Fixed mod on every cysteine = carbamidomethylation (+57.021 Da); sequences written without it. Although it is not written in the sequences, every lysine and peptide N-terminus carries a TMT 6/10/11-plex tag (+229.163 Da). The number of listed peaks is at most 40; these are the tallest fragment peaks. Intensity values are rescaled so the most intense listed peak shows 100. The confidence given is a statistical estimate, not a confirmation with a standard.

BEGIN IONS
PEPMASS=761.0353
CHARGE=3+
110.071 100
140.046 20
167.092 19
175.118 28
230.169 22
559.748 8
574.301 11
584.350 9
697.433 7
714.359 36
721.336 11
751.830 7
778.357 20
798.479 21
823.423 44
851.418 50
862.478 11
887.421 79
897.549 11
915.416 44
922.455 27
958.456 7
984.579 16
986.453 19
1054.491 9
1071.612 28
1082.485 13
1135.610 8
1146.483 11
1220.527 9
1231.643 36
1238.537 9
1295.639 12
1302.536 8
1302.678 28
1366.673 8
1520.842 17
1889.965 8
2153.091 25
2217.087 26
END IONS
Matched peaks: y1 175.118; y7 862.478; y10 1135.610; y11 1295.639; y12 1366.673; b4 574.301; b5 721.336; b6 778.357; b7 915.416; b8 986.453; b9 1146.483; y5-CH4SO 584.350; y6-CH4SO 697.433; y7-CH4SO 798.479; y8-CH4SO 897.549; y9-CH4SO 984.579; y10-CH4SO 1071.612; y11-CH4SO 1231.643; y12-CH4SO 1302.678; b6-CH4SO 714.359; b7-CH4SO 851.418; b8-CH4SO 922.455; b9-CH4SO 1082.485; b11-H2O 1302.536; b13-H2O²⁺ 751.830; a7 887.421; a8 958.456; imm(H) 110.071; whole tag 230.169
First choice: EGASM[+15.9949]GHACSSVTLM[+15.9949]NLVR, probability 90%
Modifications: oxidation on M5 and oxidation on M15
Chemical formula: C89[13C]4H158N27[15N]O32S3
Intensity explained: 78%
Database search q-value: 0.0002
Protein match: Uncharacterized protein (NEMVEDRAFT_v1g246312, A7SN52)
Protein positions: 281-299
Organism: Nematostella vectensis
Precursor neutral mass: 2280.084 Da
Order not fixed by the main ion series: E1-S4, S10-V12, T13-V18

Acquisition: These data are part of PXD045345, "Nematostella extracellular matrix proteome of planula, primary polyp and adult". Origin (species): Nematostella vectensis. Conditions of this sample: material: decellularized mesoglea (extracellular matrix). The proteins underwent trypsin digestion. Instrument: Q Exactive.